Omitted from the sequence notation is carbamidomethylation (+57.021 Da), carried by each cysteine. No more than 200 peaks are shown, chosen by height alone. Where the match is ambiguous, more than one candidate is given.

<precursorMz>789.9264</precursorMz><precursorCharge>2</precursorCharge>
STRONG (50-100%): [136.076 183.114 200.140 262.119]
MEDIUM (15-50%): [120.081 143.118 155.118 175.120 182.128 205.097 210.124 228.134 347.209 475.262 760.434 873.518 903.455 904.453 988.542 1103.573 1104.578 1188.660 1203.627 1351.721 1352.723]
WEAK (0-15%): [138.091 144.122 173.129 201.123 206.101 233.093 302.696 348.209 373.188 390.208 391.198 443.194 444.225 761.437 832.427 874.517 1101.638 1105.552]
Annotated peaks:
136.076  imm(Y)
173.129  SL-28 internal
175.120  y1
183.114  SL-18 internal
200.140  a2
201.123  SL internal
210.124  b2-18
228.134  b2
373.188  b3-18
390.208  y4
391.198  b3
760.434  y8
761.437  y8+i
873.518  y9
874.517  y9+i
988.542  y10
1101.638  y11
1188.660  y12
1351.721  y13
1352.723  y13+i
First choice: QVYSLDLGSLIAGSR
Reliability: 99%
Next best: none
Mods: none
Formula: C69H115N19O23
Calculated monoisotopic mass: 1577.8413 Da
Share of listed intensity explained: 53%
Bond coverage: 8 of 14
Likely interfering peptide: FGGIVSLALEDAASAR, 2+, precursor 788.92. Ions: b2 205.097, b3 262.119, y5 475.262, y9 903.455, y11 1103.573

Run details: The sample material stems from Microbacterium sp. LEw-1055. The sample: strain: Viu22. The enzyme used for digestion was trypsin. Instrument of acquisition: Q Exactive HF.